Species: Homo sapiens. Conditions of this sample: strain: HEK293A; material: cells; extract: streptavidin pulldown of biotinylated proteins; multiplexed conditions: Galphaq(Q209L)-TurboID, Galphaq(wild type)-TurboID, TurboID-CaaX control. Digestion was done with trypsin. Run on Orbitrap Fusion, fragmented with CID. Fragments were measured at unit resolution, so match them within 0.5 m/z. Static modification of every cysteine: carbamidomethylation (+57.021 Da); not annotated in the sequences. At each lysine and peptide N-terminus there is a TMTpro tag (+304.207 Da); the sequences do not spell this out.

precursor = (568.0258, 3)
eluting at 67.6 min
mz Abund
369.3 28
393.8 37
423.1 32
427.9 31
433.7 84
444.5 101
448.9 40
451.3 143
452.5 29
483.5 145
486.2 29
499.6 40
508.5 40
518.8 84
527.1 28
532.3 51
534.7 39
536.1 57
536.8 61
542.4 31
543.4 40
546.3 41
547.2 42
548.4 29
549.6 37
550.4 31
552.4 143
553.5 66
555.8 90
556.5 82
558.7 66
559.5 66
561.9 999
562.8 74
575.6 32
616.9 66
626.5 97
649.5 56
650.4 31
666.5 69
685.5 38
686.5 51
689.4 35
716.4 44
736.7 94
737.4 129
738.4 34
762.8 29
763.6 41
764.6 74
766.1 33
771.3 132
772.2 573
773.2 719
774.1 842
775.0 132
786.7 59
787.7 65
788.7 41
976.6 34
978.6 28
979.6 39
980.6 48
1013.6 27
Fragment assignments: 433.7 b2++; 451.3 y1; 452.5 y1 iso1; 483.5 y6++ or b3++; 518.8 b4++; 552.4 y2; 553.5 y2 iso1; 561.9 p-H2O+++; 626.5 b6++; 666.5 y3; 737.4 y4 or b1
First choice: KEVANTK (confidence 99%)
Mods: only the fixed ones
Calculated mass: 1701.0607 Da
Mass error: -3.0 ppm
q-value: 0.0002
Order not fixed by the main ion series: K1-E2, V3-A4